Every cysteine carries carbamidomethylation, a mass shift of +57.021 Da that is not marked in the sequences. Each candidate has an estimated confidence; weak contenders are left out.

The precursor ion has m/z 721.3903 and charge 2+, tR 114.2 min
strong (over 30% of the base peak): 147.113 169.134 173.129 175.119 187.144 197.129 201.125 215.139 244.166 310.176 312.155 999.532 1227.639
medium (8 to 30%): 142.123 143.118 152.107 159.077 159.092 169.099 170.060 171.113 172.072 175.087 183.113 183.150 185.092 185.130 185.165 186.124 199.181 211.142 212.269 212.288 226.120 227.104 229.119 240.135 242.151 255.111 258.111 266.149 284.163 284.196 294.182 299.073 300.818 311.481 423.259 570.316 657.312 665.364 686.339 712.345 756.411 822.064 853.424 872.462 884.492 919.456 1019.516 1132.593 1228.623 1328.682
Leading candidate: LTS[+27.9949]IDKWFLYK, very likely
Chemical formula: C71H104N14O18
Calculated mass: 1440.7653 Da
Precursor error: +0.5 ppm
Backbone bonds with an ion: 9 of 10
Source protein: Carbamoyl-phosphate synthase [ammonia], mitochondrial (Cps1, P07756)
Organism: Rattus norvegicus
Observed mass: 1440.766 Da
Residues the ladder does not order: S3-I4
Ions assigned: {"y1": 147.113, "immonium W": 159.092, "a2": 187.144, "b2-18": 197.129, "b2": 215.139, "y2": 310.176, "b3-18": 312.155, "y3": 423.259, "y5": 756.411, "b7": 872.462, "y6": 884.492, "y7": 999.532, "b8": 1019.516, "b9": 1132.593, "y9": 1227.639, "y10": 1328.682}

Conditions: Origin (species): Rattus norvegicus. The sample: strain: Sprague-Dawley; material: liver; treatment: none (standard diet alone); dose: 0 mg/kg body weight; medium: standard diet; time: 12 weeks. Protease used: trypsin. Spectra from Q Exactive, fragmentation method HCD.